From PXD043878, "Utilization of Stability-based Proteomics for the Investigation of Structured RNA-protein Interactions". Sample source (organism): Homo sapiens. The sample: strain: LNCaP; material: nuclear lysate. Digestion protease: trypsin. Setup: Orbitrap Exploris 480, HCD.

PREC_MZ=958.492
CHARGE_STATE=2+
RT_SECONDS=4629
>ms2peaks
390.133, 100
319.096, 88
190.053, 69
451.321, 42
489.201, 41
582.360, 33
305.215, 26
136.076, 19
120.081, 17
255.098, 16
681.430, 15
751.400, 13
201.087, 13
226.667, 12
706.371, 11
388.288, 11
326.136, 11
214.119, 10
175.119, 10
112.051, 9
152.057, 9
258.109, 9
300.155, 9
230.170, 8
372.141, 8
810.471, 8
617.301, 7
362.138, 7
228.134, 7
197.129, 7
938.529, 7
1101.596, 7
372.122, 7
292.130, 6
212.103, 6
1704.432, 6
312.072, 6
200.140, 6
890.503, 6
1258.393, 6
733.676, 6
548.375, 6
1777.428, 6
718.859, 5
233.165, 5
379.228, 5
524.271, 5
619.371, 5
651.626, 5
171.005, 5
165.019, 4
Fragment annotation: 451.321 y1 | 582.360 y2 | 681.430 y3 | 810.471 y4 | 938.529 y5 | 1101.596 y6 | 190.053 b1 | 319.096 b2 | 390.133 b3 | 489.201 b4 | 255.098 b2-CH4SO | 326.136 b3-CH4SO | 372.122 b3-H2O | 524.271 b5-CH4SO | 751.400 b7-CH4SO | 362.138 a3 | 200.140 int. NL-CO | 201.087 int. EA | 214.119 int. VN | 228.134 int. NL | 258.109 int. QE | 292.130 int. YQ | 300.155 int. EAV | 136.076 Y immonium | 305.215 tag ion
Candidates:
1. (+42.01)-M(+15.99)EAVVNLYQEVMK(+304.21)	99%
Theoretical neutral mass: 1914.9756 Da | Bond coverage: 10 of 12 | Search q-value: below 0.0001 | Protein match: Very long chain fatty acid elongase 1 (ELOVL1, Q9BW60) | Species: Homo sapiens | Precursor neutral mass: 1914.969 Da | Residues the ladder does not order: V5-L7